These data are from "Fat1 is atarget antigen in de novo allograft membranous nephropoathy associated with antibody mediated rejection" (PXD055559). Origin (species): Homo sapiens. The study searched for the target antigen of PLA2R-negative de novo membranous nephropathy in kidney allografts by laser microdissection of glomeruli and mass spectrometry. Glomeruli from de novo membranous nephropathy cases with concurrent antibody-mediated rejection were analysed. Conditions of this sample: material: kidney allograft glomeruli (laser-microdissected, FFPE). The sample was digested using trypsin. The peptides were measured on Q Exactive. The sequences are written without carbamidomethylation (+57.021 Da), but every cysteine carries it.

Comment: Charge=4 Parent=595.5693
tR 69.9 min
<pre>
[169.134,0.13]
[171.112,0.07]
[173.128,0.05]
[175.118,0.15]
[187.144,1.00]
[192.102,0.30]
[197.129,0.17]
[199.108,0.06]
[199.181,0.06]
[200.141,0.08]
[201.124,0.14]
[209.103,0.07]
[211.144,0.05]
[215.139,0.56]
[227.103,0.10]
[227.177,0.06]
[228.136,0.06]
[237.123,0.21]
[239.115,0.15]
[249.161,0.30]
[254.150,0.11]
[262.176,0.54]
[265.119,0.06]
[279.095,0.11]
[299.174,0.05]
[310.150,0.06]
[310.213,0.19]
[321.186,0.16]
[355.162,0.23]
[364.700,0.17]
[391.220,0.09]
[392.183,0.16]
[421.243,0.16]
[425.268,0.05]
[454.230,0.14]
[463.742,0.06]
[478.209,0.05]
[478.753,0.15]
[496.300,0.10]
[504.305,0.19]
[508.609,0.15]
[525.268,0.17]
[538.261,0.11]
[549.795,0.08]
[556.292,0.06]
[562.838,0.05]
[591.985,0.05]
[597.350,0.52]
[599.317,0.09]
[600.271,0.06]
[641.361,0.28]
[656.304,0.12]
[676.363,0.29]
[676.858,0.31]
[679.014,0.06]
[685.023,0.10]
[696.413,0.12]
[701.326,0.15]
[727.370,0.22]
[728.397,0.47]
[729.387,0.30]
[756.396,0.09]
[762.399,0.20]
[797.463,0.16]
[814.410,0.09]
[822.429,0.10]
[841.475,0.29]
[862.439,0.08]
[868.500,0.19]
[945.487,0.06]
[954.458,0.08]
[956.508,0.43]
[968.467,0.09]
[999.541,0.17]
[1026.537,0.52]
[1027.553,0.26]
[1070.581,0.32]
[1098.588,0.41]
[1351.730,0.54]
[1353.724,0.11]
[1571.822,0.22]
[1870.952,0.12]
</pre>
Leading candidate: LTLYDIAHTPGVAADLSHIETK(+14.02) 0.80; else LTLYDIAHTPGVAADLSHIE(+14.02)TK 0.05
Source protein: Malate dehydrogenase, mitochondrial (MDH2, P40926)
Explained peaks under the best match:
- 187.14: a2
- 215.14: b2
- 262.18: y2
- 1351.73: y13
- 1026.54: y19²⁺
- 728.40: y6
- 956.51: y8
- 1098.59: y10
- 676.86: b13²⁺
- 676.36: y13²⁺
- 841.48: y7
- 641.36: y5
- 1027.55: y9
- 1571.82: y15-H2O
- 504.31: y4
- 310.21: b3-H2O
- 364.70: y6²⁺
- 197.13: b2-H2O
- 392.18: internal-LYD
- 321.19: y5²⁺
- 421.24: y7²⁺
- 239.12: internal-HT
- 478.75: y8²⁺
- 201.12: internal-LS
- 1870.95: y18-H2O
- 254.15: internal-PGV
- 822.43: y16-NH3²⁺
- 599.32: y11²⁺
- 391.22: y3
- 549.80: y10²⁺
- 209.10: internal-AH
- 171.11: internal-VA
- 310.15: internal-AHT
- 199.11: internal-TP
- 228.14: internal-GVA
- 173.13: internal-LS-CO
- 299.17: internal-GVAA
- 591.99: y17³⁺